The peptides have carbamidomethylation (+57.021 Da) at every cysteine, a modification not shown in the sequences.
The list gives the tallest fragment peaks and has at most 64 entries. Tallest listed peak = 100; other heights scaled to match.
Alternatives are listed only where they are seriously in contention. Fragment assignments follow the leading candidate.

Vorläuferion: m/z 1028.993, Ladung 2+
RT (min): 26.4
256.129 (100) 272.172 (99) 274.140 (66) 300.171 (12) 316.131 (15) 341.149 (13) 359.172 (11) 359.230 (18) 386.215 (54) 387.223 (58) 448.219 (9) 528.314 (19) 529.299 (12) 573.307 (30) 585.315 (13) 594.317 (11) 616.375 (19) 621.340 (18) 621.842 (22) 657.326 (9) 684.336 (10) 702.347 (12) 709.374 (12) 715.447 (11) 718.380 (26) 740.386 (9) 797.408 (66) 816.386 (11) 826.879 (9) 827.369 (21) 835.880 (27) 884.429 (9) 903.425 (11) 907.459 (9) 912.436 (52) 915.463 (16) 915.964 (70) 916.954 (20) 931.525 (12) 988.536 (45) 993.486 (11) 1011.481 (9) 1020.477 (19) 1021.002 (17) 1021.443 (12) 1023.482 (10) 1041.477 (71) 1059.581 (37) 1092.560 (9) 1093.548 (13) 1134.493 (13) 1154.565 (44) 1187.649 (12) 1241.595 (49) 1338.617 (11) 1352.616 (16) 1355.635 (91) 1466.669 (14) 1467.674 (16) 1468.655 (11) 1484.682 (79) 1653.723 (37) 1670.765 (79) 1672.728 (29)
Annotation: 256.13 b3-H2O, 272.17 y2, 274.14 b3, 300.17 internal IW, 316.13 internal WE, 359.23 a4, 386.22 y3, 387.22 b4, 573.31 b5, 684.34 b6-H2O, 702.35 b6, 740.39 y4, 797.41 y5, 816.39 b7, 826.88 y12-H2O²⁺, 835.88 y12²⁺, 903.43 b8, 912.44 y6, 1020.48 parent-NH3²⁺, 1041.48 y7, 1154.57 y8, 1241.60 y9, 1338.62 y10-NH3, 1355.64 y10, 1466.67 y11-H2O, 1467.67 y11-H2O+i, 1484.68 y11, 1653.72 y12-NH3, 1670.77 y12
Top candidate: SSVIWENSLEDGK[Biotin]NPR
ID confidence: very likely
PTMs: biotinylation on K13 | Elemental formula: C88H137N25O30S | Calculated mass: 2055.9684 Da | Neutral mass: 2055.971 Da

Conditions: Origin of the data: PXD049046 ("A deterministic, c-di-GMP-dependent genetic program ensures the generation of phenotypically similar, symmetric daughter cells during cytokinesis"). The analysed material came from Myxococcus xanthus. Experimental condition: material: cells; treatment: biotin 100 µM and cephalexin 35 µg/ml; time: 4 h; medium: 1% CTT liquid medium; extract: streptavidin enrichment of biotinylated proteins, on-bead tryptic digest. The enzyme used for digestion was trypsin. Instrument and fragmentation method: Orbitrap Exploris 480, HCD.